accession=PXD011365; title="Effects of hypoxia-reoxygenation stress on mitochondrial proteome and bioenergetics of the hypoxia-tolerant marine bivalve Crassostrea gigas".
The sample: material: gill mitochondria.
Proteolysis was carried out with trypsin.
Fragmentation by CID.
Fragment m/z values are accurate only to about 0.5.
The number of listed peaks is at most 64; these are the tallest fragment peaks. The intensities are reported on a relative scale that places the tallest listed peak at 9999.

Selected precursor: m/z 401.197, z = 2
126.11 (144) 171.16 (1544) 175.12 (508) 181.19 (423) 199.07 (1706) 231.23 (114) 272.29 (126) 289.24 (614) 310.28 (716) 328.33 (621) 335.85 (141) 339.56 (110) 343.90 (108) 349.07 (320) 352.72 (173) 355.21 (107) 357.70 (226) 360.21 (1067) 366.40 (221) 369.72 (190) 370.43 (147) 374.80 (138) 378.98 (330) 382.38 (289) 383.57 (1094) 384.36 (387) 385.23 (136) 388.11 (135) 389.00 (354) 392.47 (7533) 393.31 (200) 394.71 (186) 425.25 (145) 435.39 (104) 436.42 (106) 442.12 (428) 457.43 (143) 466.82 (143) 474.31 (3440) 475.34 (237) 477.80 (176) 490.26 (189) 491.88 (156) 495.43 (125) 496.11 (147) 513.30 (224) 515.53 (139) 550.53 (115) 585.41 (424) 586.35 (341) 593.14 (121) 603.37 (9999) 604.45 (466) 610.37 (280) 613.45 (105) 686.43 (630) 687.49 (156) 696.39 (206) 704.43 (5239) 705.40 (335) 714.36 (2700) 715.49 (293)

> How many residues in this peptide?
Residue count: 7.

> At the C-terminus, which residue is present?
R, that is, arginine.

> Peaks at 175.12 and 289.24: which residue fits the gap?
gap=114.12; residue=asparagine (N); residue mass=114.04

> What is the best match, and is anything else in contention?
1) PTENANR 99%

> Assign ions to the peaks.
175.12,y1
289.24,y2
360.21,y3
474.31,y4
603.37,y5
704.43,y6
199.07,b2
328.33,b3
442.12,b4
513.30,b5
585.41,y5-H2O
686.43,y6-H2O
181.19,b2-H2O
310.28,b3-H2O
610.37,b6-NH3
171.16,a2
392.47,parent-H2O^2+
475.34,y4 M+1
604.45,y5 M+1
687.49,y6-H2O M+1
705.40,y6 M+1

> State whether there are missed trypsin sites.
No, none.

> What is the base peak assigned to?
m/z: 603.37 | Ion: y5 | Description: the last 5 residues (ENANR), charge 1+

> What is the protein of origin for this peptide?
Oligomycin sensitivity conferral protein (CGI_10018683, K1RG04), residues 854 to 860; the same sequence is also encoded elsewhere (other genes: 4).